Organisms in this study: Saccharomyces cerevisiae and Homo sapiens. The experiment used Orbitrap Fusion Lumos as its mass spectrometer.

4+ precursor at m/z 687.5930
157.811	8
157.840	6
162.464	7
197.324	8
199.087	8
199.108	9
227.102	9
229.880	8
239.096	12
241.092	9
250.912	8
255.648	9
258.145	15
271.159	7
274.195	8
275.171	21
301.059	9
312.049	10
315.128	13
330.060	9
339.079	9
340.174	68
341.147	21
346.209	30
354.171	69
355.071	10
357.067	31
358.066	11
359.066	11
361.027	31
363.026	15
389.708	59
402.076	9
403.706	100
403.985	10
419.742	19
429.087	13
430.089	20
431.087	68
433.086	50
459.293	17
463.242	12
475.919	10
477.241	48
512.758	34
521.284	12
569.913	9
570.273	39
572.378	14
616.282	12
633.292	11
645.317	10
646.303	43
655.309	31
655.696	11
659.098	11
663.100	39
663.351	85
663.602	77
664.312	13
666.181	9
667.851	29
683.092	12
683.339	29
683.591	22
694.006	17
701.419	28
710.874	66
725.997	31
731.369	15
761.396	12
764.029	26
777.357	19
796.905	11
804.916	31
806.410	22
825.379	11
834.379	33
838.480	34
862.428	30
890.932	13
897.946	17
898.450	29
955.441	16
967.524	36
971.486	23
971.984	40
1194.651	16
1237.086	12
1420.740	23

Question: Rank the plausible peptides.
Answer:
* RRS[Phospho]QVVFADSTPENIEHEIIAQK (99%)

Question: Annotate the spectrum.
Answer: 275.17 = y2; 346.21 = y3; 459.29 = y4; 572.38 = y5; 701.42 = y6; 838.48 = y7; 419.74 = y7++; 967.52 = y8; 1194.65 = y10; 1420.74 = y12; 710.87 = y12++; 761.40 = y13++; 804.92 = y14++; 862.43 = y15++; 897.95 = y16++; 971.49 = y17++; 354.17 = b5++; 806.41 = b6; 403.71 = b6++; 477.24 = b7++; 512.76 = b8++; 570.27 = b9++; 664.31 = b11++; 777.36 = b13++; 834.38 = b14++; 890.93 = b15++; 955.44 = b16++; 726.00 = b18+++; 1237.09 = b21++; 258.15 = y2-NH3; 255.65 = b4-H3PO4++; 521.28 = b9-H3PO4++; 655.31 = b11-H2O++; 825.38 = b14-H2O++; 663.10 = p-H3PO4++++; 683.09 = p-H2O++++; 683.34 = p-NH3++++; 199.11 = int. TP; 227.10 = int. PE; 341.15 = int. PEN; 663.35 = p-H3PO4++++ isotope; 663.60 = p-H3PO4++++ 2nd isotope; 683.59 = p-NH3++++ isotope; 898.45 = y16++ isotope; 971.98 = y17++ isotope

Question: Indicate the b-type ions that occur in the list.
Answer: b5, b6, b7, b8, b9, b11, b13, b14, b15, b16, b18 and b21.

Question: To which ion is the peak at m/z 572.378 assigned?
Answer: Peak m/z 572.378 -> y5: the last 5 residues (IIAQK), charge 1+.

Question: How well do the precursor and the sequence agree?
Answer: The theoretical m/z is 687.5933, which gives an error of -0.4 ppm.

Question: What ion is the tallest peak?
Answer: Ion b6++ is the peak at m/z 403.706: the first 6 residues (RRSQVV), charge 2+.